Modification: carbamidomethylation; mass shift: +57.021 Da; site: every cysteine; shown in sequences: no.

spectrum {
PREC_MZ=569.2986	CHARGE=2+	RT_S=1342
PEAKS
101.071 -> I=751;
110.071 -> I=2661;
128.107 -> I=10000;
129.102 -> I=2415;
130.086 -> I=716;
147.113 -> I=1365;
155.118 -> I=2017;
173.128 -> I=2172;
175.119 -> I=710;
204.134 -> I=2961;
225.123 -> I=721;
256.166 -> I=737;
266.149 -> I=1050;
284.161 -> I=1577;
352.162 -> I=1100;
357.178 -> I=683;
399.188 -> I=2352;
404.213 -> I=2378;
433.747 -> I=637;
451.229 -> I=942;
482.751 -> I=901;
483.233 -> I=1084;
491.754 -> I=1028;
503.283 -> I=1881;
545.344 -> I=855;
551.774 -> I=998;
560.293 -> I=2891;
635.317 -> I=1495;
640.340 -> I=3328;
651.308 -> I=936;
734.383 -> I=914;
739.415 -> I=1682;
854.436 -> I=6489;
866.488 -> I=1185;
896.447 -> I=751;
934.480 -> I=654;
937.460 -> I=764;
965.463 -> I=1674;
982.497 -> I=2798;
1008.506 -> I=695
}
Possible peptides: {"(ac)-LQDVHVAEGK": "very high"}
Modified residues: acetylation on the N-terminus
Molecular formula: C49H80N14O17
Monoisotopic mass: 1136.5826 Da
Mass error: +0.1 ppm
Explained intensity: 82%
Source protein: Myosin light chain kinase, smooth muscle (MYLK, Q15746)
Position in protein: 1104-1113
Measured neutral mass: 1136.583 Da
Order not shown by the fragments: A7-E8
Explained peaks:
ion	m/z
Imm-Q	101.071
Imm-H	110.071
a1	128.107
y1-H2O	129.102
y1-NH3	130.086
y1	147.113
y2	204.134
a2	256.166
b2-H2O	266.149
b2	284.161
int DVH	352.162
int VAEG	357.178
b3	399.188
y4	404.213
int DVHV	451.229
y9-H2O++	482.751
y9-NH3++	483.233
y9++	491.754
y5	503.283
prec-H2O++	560.293
b5	635.317
y6	640.340
b6	734.383
y7	739.415
y8	854.436
y9-NH3	965.463
y9	982.497

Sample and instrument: Sample: Homo sapiens. Proteins were digested with trypsin. Fragmentation | HCD.